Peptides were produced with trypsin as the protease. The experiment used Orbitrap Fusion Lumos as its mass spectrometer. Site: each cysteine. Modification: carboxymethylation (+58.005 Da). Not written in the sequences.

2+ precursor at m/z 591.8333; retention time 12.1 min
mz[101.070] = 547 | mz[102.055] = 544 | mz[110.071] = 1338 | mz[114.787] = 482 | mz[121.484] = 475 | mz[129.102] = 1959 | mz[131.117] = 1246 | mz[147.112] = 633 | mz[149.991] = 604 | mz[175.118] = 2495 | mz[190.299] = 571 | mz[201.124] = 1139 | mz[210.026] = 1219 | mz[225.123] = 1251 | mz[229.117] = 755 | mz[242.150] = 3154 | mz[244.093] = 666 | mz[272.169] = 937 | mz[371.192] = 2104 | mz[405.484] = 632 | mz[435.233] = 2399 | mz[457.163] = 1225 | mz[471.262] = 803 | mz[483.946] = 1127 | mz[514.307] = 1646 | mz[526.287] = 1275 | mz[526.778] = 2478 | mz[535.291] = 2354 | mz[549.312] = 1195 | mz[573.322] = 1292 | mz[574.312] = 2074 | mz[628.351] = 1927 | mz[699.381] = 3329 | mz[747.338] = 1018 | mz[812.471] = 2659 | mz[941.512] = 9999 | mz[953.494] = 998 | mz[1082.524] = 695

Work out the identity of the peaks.
175.118: y1; 514.307: y4; 628.351: y5; 699.381: y6; 812.471: y7; 941.512: y8; 471.262: y8^2; 535.291: y9^2; 242.150: b2; 371.192: b3; 526.287: y9-18^2; 526.778: y9-17^2; 225.123: b2-17; 101.070: imm(Q); 102.055: imm(E)

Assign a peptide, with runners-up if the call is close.
* IQELANPNKR	0.99

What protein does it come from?
Sperm microtubule associated protein 2-like (SPMAP2L, P0DJG4), residues 419 to 428.

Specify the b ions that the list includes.
b2 and b3.

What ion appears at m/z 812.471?
m/z 812.471 is assigned as y7, that is, the last 7 residues (LANPNKR), charge 1+.